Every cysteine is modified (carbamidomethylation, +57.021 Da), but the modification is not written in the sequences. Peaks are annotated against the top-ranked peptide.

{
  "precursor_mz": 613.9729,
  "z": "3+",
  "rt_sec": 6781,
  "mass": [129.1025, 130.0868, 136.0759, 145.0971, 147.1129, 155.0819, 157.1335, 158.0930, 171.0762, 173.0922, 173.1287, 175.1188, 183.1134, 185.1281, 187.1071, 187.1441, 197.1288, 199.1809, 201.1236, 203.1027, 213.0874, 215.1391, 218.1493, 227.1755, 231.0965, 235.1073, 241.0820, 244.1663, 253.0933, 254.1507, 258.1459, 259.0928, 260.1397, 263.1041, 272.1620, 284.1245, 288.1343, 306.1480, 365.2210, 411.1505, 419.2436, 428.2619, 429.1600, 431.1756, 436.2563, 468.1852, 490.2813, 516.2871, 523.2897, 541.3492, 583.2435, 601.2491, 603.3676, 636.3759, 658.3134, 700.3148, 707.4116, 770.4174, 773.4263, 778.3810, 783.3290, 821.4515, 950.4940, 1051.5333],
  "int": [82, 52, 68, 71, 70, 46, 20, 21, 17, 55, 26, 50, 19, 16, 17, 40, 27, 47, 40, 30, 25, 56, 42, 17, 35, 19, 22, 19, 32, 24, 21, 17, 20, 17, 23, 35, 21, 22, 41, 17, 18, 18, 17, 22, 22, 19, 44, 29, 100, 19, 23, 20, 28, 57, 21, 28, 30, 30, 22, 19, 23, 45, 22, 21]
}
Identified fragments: 523.2897: y5; 129.1025: y1-18; 145.0971: a2; 147.1129: y1; 636.3759: y6; 173.0922: b2; 130.0868: y1-17; 155.0819: b2-18; 821.4515: y8; 218.1493: y2; 365.2210: y3; 201.1236: y2-17; 284.1245: b3-18; 231.0965: int TE; 707.4116: y7; 203.1027: int TE-28; 700.3148: b7-18; 213.0874: int TE-18; 254.1507: int TVA-18; 272.1620: int TVA; 436.2563: y4; 431.1756: b4; 950.4940: y9; 241.0820: int EE-18; 1051.5333: y10; 601.2491: b6-18; 157.1335: int AI-28; 183.1134: y3^2; 259.0928: int EE; 185.1281: int AI
Assignment: ATEESTVATENAISAFAK (99%)
Modified residues: none
Error: +3.8 ppm
Protein: Importin N-terminal domain-containing protein (imb-3, Q9N5V3)
Location: 953-970
Precursor neutral mass: 1838.897 Da
Order not fixed by the main ion series: A1-T2, S5-A8

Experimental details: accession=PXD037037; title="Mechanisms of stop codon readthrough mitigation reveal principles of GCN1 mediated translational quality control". Species in the dataset: Caenorhabditis elegans and Homo sapiens. Proteolytic enzyme: trypsin. The instrument was Q Exactive HF, and the fragmentation method was HCD.